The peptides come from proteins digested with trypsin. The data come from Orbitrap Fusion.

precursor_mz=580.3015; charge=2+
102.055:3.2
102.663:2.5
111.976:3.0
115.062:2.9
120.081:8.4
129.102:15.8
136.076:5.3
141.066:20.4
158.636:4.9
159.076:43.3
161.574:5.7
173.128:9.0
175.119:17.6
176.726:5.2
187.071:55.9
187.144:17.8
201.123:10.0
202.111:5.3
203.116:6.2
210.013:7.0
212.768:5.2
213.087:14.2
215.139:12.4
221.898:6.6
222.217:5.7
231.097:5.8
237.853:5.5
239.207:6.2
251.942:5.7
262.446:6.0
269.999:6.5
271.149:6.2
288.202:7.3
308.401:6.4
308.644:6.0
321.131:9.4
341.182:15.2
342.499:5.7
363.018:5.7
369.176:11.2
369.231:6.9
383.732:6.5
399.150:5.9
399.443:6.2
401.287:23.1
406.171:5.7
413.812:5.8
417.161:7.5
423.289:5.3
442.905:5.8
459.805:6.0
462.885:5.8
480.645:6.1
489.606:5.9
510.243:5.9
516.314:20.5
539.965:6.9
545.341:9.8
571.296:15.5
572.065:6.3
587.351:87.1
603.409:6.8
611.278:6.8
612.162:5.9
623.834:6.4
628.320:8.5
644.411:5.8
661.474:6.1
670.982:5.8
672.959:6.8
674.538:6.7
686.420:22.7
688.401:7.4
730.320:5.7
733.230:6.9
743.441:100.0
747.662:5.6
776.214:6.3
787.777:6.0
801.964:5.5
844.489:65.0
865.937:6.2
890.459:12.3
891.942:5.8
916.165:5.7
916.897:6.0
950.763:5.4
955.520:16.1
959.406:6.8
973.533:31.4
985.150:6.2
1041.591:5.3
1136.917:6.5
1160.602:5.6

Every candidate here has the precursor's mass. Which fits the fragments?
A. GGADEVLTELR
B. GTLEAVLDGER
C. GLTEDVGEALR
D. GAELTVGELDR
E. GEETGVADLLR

GEETGVADLLR, choice E.

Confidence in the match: high, 99%
Fragment annotation:
| m/z | ion |
|---|---|
| 743.441 | y7 |
| 587.351 | y5 |
| 844.489 | y8 |
| 187.071 | b2 |
| 159.076 | a2 |
| 973.533 | y9 |
| 401.287 | y3 |
| 686.420 | y6 |
| 516.314 | y4 |
| 175.119 | y1 |
| 955.520 | y9-H2O |
| 571.296 | parent-H2O++ |
| 213.087 | internal-ET-H2O |
| 417.161 | b4 |
| 288.202 | y2 |
| 399.150 | b4-H2O |
| 231.097 | internal-ET |
| 102.055 | immonium E |